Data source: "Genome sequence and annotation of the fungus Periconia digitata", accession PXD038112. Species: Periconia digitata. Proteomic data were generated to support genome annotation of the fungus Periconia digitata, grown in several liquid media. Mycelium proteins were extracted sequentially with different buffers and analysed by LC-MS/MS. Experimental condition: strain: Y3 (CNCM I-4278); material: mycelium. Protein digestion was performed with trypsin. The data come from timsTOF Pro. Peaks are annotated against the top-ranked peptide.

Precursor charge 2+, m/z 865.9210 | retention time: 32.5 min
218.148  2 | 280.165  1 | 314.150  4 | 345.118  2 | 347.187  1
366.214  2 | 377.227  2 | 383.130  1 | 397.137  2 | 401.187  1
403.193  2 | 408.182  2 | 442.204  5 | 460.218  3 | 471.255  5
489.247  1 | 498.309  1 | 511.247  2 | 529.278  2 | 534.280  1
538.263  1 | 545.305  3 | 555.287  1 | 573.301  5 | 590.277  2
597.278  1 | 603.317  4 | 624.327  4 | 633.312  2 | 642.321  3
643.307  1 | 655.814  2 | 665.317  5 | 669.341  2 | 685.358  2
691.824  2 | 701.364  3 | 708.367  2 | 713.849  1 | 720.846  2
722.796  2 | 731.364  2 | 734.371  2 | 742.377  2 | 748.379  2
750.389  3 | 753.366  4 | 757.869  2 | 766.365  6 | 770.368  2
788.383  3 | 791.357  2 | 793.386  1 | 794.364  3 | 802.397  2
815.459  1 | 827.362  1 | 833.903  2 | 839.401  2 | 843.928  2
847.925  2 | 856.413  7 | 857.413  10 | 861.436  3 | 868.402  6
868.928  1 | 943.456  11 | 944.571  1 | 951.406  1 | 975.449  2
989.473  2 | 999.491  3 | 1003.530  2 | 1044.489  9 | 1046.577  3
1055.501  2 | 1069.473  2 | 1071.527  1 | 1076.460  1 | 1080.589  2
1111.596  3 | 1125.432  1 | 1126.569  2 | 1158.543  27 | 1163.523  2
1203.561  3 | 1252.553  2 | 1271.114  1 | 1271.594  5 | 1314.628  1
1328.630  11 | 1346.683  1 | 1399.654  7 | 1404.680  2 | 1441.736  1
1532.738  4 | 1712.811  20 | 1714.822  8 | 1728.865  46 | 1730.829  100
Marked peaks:
218.148 y_2
314.150 b_3-H2O
403.193 b_4
442.204 b_5-H2O
460.218 b_5
511.247 y_4-NH3
545.305 a_6
555.287 b_6-H2O
573.301 b_6
643.307 y_5
655.814 y_12-H2O++
669.341 b_7-H2O
691.824 y_13-NH3++
742.377 y_6
770.368 b_8-H2O
788.383 b_8
839.401 y_7-NH3
856.413 y_7
857.413 prec-NH3++
943.456 y_8
989.473 b_10
1044.489 y_9
1071.527 b_11-NH3
1158.543 y_10
1203.561 b_12
1271.594 y_11
1328.630 y_12
1399.654 y_13
1730.829 prec
Peptide: ISMAGLNTSNVDYFAK 0.99
Modifications: none
Species: Periconia digitata
Order not fixed by the main ion series: I1-M3, Y13-F14, A15-K16